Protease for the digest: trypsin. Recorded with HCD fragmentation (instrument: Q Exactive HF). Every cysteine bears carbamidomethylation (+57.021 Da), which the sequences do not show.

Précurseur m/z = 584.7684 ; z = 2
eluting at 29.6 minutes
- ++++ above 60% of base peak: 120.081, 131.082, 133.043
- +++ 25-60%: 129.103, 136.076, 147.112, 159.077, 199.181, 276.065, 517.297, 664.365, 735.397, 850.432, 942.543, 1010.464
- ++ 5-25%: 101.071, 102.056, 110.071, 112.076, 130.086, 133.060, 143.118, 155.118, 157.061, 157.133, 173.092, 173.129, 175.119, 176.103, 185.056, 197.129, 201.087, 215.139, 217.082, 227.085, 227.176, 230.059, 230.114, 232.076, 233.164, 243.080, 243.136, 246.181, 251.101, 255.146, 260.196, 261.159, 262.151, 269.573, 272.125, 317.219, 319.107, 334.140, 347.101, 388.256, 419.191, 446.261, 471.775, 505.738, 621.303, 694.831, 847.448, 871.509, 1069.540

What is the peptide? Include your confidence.
SACDAFAEAVK
Assignment confidence: 0.99
Alternative assignments: none close

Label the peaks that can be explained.
102.056 = Imm-E; 120.081 = Imm-F; 129.103 = y1-H2O; 130.086 = y1-NH3; 131.082 = a2; 133.043 = Imm-C(cam); 147.112 = y1; 159.077 = b2; 173.092 = int AE-CO; 201.087 = int AE; 232.076 = int AC; 246.181 = y2; 272.125 = int AEA; 276.065 = int CD; 317.219 = y3; 319.107 = b3; 334.140 = int DAF; 347.101 = int ACD; 419.191 = int AFAE; 446.261 = y4; 505.738 = y9(2+); 517.297 = y5; 664.365 = y6; 735.397 = y7; 850.432 = y8; 1010.464 = y9

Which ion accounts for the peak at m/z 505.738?
The peak at m/z 505.738 is the ion y9(2+), which here means the last 9 residues (CDAFAEAVK), charge 2+.